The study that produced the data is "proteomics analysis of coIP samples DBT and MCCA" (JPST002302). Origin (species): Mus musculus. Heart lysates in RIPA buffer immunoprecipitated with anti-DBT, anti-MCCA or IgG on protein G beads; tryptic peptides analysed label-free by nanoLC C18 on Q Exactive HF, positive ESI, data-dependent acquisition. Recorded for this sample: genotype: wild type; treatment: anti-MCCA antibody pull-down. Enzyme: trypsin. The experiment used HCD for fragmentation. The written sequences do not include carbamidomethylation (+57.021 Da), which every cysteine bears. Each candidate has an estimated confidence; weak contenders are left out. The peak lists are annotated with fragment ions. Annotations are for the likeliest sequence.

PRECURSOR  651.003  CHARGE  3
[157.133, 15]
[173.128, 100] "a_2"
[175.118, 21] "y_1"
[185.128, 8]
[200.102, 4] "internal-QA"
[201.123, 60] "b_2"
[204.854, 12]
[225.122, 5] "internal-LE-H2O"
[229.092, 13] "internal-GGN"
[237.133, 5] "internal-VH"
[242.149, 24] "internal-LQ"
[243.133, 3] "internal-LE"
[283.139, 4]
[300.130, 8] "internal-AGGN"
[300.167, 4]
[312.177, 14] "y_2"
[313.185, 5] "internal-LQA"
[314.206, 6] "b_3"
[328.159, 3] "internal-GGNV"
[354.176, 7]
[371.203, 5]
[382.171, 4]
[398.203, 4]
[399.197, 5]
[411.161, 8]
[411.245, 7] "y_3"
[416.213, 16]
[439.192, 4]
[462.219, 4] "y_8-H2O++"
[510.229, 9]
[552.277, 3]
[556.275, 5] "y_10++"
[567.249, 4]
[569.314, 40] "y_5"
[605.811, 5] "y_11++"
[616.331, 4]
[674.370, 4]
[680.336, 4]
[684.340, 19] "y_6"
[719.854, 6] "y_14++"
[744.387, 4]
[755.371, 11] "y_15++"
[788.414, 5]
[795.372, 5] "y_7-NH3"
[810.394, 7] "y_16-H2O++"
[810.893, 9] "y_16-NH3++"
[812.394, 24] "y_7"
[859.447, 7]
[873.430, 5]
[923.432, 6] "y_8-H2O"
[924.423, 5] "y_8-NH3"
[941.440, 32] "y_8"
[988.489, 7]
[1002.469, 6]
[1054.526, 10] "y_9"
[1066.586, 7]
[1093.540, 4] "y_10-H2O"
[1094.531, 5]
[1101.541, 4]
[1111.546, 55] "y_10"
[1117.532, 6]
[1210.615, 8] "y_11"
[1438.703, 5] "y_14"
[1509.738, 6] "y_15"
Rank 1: TVLQAGGNVGLEQDGTVHR, probability 99%
Modifications: none
Elemental formula: C81H135N27O29
Backbone bonds with an ion: 14 of 18
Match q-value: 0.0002
Protein match: Obscurin (Obscn, A2AAJ9)
Residues: 2849-2867
Order taken from the database: T1-V2, G6-N8, G15-T16